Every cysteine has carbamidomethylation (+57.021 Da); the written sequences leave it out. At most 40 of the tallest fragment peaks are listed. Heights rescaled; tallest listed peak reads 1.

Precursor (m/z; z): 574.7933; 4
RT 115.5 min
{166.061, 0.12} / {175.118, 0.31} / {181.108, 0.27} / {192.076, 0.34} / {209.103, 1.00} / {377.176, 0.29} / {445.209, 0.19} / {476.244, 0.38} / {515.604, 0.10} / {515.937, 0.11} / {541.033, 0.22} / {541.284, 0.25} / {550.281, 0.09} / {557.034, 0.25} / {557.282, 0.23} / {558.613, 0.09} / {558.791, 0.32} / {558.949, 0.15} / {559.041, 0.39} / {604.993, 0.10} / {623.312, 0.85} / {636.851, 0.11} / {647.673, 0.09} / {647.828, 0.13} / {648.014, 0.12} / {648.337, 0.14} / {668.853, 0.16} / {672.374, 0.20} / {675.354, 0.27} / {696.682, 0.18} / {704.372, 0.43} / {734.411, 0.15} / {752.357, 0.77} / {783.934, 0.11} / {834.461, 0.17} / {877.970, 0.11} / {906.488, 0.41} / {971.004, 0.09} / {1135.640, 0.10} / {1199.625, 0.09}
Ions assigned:
175.118 y1 +R
377.176 y3 +SD
476.244 y4 +V
623.312 y5 +F
752.357 y6 +E
445.209 y7(2+) +H
734.411 y12(2+)
783.934 y13(2+) +V
834.461 y14(2+) +T
877.970 y15(2+) +S
906.488 y16(2+) +G
971.004 y17(2+) +E
647.673 y17(3+)
696.682 y18(3+) +M(+15.99)
557.034 y19(4+) +H
209.103 b2 +AH
647.828 b12(2+)
704.372 b13(2+) +L
515.604 b14(3+) +H
558.613 b15(3+) +E
181.108 a2
558.791 prec-CH4SO(4+)
515.937 b14(3+)+i
557.282 y19(4+)+i
558.949 b15(3+)+i
559.041 prec-CH4SO(4+)+i
648.014 y17(3+)+i
Suggested sequence: AHM(+15.99)EGSTVVRPLLHEFVSDR
Assignment confidence: 0.99
Runners-up: n/a
Formula: C99H158N30O31S | Backbone bonds with an ion: 15 of 19 | Protein: Sucrase-isomaltase, intestinal (Mgam, A0A571BF69) | Residues: 2495-2514

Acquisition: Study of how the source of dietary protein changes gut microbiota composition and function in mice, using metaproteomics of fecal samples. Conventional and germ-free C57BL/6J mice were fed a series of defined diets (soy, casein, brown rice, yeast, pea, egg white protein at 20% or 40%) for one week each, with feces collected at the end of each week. Sample conditions: strain: C57BL/6J; material: feces; treatment: 20% casein protein diet. The proteins underwent trypsin digestion. The instrument was Q Exactive HF, and the fragmentation method was HCD.